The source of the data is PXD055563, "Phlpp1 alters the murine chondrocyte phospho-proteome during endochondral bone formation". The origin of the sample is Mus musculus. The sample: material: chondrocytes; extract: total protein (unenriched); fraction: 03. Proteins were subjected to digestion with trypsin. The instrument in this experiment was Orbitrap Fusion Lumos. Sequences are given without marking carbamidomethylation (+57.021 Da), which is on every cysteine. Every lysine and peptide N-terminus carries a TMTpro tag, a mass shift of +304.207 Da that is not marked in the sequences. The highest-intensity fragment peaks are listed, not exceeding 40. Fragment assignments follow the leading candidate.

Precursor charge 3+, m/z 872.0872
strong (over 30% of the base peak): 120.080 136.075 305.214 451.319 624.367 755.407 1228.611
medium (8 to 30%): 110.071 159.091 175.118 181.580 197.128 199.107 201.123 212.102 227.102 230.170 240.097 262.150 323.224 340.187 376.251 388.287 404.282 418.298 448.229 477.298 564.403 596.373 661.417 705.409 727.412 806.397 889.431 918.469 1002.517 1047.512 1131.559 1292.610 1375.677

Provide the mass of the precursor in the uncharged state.
Using (m/z − 1.00728) × 3, the mass is 2613.240 Da.

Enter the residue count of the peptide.
18 residues long.

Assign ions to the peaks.
175.118 [y1], 262.150 [y2], 448.229 [y3], 806.397 [y6], 1292.610 [y10], 376.251 [b1], 477.298 [b2], 624.367 [b3], 755.407 [b4], 918.469 [b5], 1047.512 [b6], 889.431 [y7-CH4SO], 1002.517 [y8-CH4SO], 1131.559 [y9-CH4SO], 1228.611 [y10-CH4SO], 1375.677 [y11-CH4SO], 596.373 [a3], 727.412 [a4], 199.107 [internal PE-CO], 227.102 [internal PE], 340.187 [internal PEL], 120.080 [immonium F], 136.075 [immonium Y], 159.091 [immonium W], 305.214 [tag ion]

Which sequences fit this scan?
ATFMYEQFPELM(ox)NMLWSR
Probability: 98%

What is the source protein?
Clathrin interactor 1 (Clint1, Q99KN9), residues 58 to 75.